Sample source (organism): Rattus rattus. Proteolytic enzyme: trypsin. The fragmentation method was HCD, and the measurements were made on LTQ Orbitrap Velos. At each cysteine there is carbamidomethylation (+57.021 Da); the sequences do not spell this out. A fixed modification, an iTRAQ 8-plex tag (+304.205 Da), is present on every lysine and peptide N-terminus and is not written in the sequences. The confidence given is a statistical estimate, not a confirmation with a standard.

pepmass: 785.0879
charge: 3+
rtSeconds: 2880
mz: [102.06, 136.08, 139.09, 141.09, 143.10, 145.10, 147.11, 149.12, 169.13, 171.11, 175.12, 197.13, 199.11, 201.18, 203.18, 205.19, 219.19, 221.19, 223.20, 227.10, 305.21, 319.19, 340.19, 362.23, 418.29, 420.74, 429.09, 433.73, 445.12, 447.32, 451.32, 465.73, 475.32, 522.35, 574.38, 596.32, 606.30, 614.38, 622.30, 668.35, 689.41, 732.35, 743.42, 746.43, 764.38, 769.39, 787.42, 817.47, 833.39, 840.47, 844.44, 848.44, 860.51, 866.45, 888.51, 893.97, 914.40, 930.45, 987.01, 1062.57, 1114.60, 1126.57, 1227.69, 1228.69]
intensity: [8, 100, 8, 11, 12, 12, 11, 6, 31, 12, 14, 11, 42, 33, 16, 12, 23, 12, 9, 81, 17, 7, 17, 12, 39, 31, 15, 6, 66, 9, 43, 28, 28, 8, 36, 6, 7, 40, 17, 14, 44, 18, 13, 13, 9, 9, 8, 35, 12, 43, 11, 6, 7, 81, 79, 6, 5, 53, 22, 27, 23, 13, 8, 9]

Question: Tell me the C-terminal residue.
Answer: Arginine, written R.

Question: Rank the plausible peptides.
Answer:
#1 GIVN(+0.98)GAAPELPVPTGGPM(+15.99)AGAR: 90%
#2 GIVN(+0.98)GAAPELPVPTGGP(+15.99)MAGAR: 10%

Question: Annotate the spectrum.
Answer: imm E = 102.06, y1 = 175.12, whole tag = 305.21, int PEL = 340.19, b1 = 362.23, y10-CH4SO²⁺ = 433.73, a2 = 447.32, y10²⁺ = 465.73, b2 = 475.32, b3 = 574.38, y8-CH4SO = 668.35, b4 = 689.41, y8 = 732.35, b5 = 746.43, y9-CH4SO = 769.39, b6 = 817.47, y9 = 833.39, a7 = 860.51, y10-CH4SO = 866.45, b7 = 888.51, y10 = 930.45, y12-CH4SO = 1062.57, b9 = 1114.60, y12 = 1126.57, b10 = 1227.69, b10 isotope = 1228.69

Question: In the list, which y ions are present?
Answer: y1, y8, y9, y10 and y12.

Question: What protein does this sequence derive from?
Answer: V-type proton ATPase subunit B, brain isoform (Atp6v1b2, P62815, Rattus norvegicus), residues 8 to 29.

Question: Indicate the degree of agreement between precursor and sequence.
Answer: Theoretical m/z = 785.0878, thus error = +0.2 ppm.

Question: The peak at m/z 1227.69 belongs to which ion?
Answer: At m/z 1227.69: b10, corresponding to the first 10 residues (GIVNGAAPEL), charge 1+.